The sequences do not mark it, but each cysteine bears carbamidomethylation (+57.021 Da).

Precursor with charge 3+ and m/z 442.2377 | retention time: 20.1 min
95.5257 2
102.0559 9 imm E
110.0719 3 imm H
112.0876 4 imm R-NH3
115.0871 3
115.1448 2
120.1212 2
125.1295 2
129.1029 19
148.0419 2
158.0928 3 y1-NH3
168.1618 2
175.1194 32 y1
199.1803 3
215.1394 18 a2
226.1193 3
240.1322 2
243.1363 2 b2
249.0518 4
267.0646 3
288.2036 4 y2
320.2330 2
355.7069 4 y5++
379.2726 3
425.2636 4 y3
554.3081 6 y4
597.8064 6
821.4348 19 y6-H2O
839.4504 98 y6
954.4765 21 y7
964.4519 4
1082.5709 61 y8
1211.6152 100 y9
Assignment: LEKDEREHLR, probability 99%
Formula: C55H93N19O19; Precursor mass error: +1.3 ppm; Explained intensity: 86%; Bonds covered: 9 of 9; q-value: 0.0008; Source protein: E3 ubiquitin-protein ligase TRIM21 (Trim21, D4ACF2); Location: 213-222; Species: Rattus norvegicus; Neutral mass: 1323.691 Da

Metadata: The material is from Rattus norvegicus. The proteins had been digested by trypsin.